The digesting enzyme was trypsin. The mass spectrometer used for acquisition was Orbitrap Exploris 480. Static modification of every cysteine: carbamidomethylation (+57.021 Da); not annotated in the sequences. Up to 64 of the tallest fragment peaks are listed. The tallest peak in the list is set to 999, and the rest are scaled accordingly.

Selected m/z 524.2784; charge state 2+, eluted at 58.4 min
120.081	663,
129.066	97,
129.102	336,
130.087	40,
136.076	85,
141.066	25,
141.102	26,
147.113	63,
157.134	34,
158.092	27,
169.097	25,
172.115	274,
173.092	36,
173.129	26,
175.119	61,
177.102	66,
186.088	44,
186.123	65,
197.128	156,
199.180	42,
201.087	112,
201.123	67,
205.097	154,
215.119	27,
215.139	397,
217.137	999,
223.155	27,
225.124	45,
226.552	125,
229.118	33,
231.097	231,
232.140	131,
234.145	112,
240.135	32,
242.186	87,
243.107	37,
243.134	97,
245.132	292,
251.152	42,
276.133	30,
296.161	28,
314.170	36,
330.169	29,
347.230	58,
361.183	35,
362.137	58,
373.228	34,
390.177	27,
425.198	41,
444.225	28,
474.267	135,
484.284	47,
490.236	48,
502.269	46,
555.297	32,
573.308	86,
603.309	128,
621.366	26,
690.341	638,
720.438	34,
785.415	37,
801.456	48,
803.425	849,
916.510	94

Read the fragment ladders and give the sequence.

The neutral mass is 1046.542 Da for the 2+ precursor at m/z 524.2784.

Stepping through the y ions from the C-terminus, beginning from water plus a proton (19.018):
y1 175.119: +156.101 = R
y2 232.140: +57.021 = G
y3 361.183: +129.043 = E
y4 474.267: +113.084 = L/I
y5 603.309: +129.042 = E
y6 690.341: +87.032 = S
y7 803.425: +113.084 = L/I
y8 916.510: +113.085 = L/I
From the last y ion to the intact peptide (MH+): 131.04 = M

The matched peptide reads MIISELEGR and has a calculated mass of 1046.543 Da. Caveat: nothing in these steps tells L from I.

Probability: 99%
Ions assigned: 158.09 is y1-NH3+, 173.13 is internal IS-CO, 175.12 is y1+, 201.12 is internal IS, 215.14 is internal EL-CO, 217.14 is a2+, 225.12 is internal EL-H2O, 232.14 is y2+, 243.13 is internal EL, 245.13 is b2+, 330.17 is internal ISE, 361.18 is y3+, 474.27 is y4+, 603.31 is y5+, 690.34 is y6+, 785.42 is y7-H2O+, 803.43 is y7+, 916.51 is y8+